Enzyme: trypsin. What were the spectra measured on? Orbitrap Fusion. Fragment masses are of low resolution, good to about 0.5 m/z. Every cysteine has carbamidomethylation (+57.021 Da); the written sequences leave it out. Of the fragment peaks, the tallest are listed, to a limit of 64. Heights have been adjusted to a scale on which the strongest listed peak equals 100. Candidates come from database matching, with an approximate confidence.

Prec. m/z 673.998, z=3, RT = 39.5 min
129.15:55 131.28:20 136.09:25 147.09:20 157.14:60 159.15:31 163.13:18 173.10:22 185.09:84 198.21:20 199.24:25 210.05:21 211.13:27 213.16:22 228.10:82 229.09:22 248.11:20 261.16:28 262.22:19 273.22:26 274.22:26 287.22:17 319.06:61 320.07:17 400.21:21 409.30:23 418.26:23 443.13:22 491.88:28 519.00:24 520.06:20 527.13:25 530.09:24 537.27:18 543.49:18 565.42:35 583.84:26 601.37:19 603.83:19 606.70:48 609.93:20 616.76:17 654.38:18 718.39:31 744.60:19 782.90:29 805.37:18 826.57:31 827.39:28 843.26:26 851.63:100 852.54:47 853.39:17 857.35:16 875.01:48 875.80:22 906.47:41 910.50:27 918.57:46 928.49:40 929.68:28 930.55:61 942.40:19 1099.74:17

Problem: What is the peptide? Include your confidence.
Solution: LASPSEETWITCDNKIR (prob. 0.99)

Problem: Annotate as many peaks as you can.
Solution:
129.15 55 none
131.28 20 none
136.09 25 none
147.09 20 none
157.14 60 a2 or y1-H2O
159.15 31 imm. W
163.13 18 none
173.10 22 none
185.09 84 b2
198.21 20 none
199.24 25 none
210.05 21 none
211.13 27 none
213.16 22 none
228.10 82 none
229.09 22 none
248.11 20 none
261.16 28 none
262.22 19 none
273.22 26 none
274.22 26 none
287.22 17 none
319.06 61 none
320.07 17 none
400.21 21 none
409.30 23 none
418.26 23 none
443.13 22 none
491.88 28 none
519.00 24 none
520.06 20 none
527.13 25 none
530.09 24 none
537.27 18 none
543.49 18 none
565.42 35 none
583.84 26 y14³⁺
601.37 19 none
603.83 19 none
606.70 48 none
609.93 20 none
616.76 17 none
654.38 18 none
718.39 31 y11²⁺
744.60 19 none
782.90 29 y12²⁺
805.37 18 y6
826.57 31 y13²⁺
827.39 28 none
843.26 26 none
851.63 100 none
852.54 47 none
853.39 17 none
857.35 16 none
875.01 48 y14²⁺
875.80 22 none
906.47 41 y7
910.50 27 none
918.57 46 y15²⁺
928.49 40 none
929.68 28 none
930.55 61 none
942.40 19 none
1099.74 17 none